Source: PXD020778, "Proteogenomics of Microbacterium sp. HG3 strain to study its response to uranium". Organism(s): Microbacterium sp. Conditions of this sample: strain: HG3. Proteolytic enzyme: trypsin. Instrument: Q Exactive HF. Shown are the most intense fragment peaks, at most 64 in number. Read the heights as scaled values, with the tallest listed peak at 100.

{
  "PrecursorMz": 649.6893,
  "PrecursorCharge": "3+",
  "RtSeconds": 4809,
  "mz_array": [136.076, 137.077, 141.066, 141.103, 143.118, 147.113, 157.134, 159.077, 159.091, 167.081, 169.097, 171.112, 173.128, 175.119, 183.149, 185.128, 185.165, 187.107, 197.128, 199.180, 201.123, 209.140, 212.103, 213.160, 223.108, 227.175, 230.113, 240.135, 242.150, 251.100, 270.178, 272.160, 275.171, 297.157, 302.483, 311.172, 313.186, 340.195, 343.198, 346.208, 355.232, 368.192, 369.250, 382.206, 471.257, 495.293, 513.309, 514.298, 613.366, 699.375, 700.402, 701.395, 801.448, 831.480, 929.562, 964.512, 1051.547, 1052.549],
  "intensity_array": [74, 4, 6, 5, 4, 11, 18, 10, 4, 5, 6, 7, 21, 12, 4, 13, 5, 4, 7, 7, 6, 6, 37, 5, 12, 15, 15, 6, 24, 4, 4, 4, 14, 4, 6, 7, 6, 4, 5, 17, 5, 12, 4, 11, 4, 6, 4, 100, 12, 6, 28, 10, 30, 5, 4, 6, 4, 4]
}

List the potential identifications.
ASALGLALAGASYTSVPAAGAK
Chance of being right: 99%

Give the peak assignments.
136.08 [immonium Y]; 137.08 [immonium Y M+1]; 141.07 [b2-H2O]; 141.10 [internal PA-CO]; 143.12 [internal LG-CO]; 147.11 [y1]; 157.13 [internal AL-CO]; 159.08 [b2]; 169.10 [internal PA]; 171.11 [internal LG]; 185.13 [internal AL]; 187.11 [internal SV]; 197.13 [internal VP]; 201.12 [y2-NH3]; 212.10 [b3-H2O]; 223.11 [internal SY-CO]; 230.11 [b3]; 240.14 [internal PAA]; 242.15 [internal ALG]; 251.10 [internal SY]; 272.16 [internal SAL]; 275.17 [y3]; 297.16 [internal PAAG]; 313.19 [internal ALAG]; 343.20 [b4]; 346.21 [y4]; 355.23 [internal ALGL]; 368.19 [internal PAAGA]; 369.25 [internal LALA]; 382.21 [b5-H2O]; 495.29 [b6-H2O]; 513.31 [b6]; 514.30 [y6]; 613.37 [y7]; 700.40 [y8]; 801.45 [y9]; 964.51 [y10]; 1051.55 [y11]; 1052.55 [y11 M+1]

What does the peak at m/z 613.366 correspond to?
The peak at m/z 613.366 belongs to y7, i.e. the last 7 residues (VPAAGAK), charge 1+.